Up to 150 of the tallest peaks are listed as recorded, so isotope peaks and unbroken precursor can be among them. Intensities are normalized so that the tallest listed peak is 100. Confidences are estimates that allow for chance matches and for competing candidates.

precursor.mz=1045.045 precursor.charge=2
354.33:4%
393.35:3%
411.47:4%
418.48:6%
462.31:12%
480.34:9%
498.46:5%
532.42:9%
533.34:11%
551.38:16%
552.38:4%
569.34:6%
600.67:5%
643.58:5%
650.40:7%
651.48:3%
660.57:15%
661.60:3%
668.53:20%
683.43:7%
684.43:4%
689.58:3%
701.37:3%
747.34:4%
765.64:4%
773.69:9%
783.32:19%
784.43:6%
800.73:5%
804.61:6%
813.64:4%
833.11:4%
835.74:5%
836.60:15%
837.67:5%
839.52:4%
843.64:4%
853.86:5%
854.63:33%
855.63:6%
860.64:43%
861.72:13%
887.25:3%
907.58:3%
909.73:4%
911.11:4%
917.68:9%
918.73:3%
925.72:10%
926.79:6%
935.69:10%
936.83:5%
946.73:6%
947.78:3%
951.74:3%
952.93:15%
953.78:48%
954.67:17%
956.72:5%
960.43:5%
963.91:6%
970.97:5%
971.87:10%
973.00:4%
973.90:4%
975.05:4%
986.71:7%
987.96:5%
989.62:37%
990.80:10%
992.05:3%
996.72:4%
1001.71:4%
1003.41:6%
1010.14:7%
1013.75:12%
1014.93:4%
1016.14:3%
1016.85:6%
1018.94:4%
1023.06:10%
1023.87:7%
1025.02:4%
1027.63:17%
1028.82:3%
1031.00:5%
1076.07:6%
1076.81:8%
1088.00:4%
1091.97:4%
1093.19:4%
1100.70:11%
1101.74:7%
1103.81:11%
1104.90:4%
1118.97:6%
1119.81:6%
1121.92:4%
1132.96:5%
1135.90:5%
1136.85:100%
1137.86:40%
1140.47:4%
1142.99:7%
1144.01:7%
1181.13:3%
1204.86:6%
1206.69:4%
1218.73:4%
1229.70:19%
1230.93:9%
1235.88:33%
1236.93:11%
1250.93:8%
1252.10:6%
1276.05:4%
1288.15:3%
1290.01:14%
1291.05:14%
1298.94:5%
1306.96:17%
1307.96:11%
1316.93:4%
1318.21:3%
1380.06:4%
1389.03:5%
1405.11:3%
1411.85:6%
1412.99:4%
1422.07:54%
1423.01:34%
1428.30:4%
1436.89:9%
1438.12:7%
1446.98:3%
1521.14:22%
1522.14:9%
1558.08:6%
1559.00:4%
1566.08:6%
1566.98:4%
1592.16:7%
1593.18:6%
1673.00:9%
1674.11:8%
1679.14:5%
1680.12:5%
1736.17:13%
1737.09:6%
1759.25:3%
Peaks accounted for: 393.35 is b4-H2O | 462.31 is y4 | 783.32 is y14^2 | 839.52 is b8 | 917.68 is y8 | 918.73 is y8+i | 1103.81 is y10 | 1104.90 is y10+i | 1436.89 is y13
Proposed peptide: APEIIEGEFSVLDQVSIDK
Est. probability: 0.30

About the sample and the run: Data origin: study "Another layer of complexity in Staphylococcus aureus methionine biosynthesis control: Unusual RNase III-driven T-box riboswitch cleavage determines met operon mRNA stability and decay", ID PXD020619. The biological material was derived from Staphylococcus aureus subsp. aureus str. Newman. Peptides were produced with trypsin as the protease. Fragmented using CID. Low-resolution MS/MS; allow 0.5 m/z on fragment masses.